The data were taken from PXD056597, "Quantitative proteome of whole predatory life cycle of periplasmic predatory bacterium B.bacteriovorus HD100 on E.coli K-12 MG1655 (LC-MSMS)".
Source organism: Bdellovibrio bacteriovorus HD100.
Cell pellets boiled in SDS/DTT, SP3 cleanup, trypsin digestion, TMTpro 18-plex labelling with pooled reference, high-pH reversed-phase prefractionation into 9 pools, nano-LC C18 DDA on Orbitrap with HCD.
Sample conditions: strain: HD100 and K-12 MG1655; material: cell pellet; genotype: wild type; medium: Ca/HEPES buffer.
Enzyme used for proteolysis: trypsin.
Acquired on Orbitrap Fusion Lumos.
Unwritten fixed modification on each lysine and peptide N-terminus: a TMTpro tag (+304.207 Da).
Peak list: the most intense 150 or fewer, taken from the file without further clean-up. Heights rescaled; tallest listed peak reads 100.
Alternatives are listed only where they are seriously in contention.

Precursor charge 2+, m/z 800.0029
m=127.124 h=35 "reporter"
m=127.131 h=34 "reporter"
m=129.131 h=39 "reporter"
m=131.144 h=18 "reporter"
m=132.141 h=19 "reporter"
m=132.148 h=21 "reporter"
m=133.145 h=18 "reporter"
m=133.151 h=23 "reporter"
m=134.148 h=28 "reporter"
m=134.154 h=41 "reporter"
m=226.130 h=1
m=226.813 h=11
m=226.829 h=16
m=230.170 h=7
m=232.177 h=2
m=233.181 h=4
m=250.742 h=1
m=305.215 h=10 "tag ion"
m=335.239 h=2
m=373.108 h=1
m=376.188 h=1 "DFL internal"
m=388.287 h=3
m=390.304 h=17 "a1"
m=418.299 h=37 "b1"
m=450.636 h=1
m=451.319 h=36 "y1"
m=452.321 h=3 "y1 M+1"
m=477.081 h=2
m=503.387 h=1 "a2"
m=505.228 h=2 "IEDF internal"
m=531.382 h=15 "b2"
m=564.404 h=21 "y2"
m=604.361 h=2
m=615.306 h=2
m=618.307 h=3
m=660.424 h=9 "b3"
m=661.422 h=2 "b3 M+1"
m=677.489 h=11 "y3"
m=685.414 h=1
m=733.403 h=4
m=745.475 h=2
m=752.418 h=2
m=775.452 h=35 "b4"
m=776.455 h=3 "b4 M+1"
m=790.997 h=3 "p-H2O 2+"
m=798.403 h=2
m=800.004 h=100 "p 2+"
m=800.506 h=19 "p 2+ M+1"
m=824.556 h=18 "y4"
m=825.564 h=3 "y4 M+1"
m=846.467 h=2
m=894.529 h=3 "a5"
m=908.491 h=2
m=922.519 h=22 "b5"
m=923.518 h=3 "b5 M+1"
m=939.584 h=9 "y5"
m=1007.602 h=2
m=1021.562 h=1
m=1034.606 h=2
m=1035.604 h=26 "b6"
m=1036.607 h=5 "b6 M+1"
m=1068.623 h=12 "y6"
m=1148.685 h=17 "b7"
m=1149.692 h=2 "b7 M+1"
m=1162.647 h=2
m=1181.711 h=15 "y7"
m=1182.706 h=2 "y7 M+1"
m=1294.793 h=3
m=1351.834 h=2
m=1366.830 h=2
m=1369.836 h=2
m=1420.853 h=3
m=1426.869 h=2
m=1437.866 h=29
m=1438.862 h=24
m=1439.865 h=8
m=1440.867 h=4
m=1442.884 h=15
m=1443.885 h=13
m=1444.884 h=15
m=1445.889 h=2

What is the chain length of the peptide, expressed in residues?
Length: 8 residues.

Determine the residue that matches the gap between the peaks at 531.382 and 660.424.
The residue matching the gap of 129.042 is glutamate (E), residue mass 129.043.

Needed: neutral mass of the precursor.
1597.991 Da; that is (m/z − 1.00728) times 2.

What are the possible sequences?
{"IIEDFLLK": "99%"}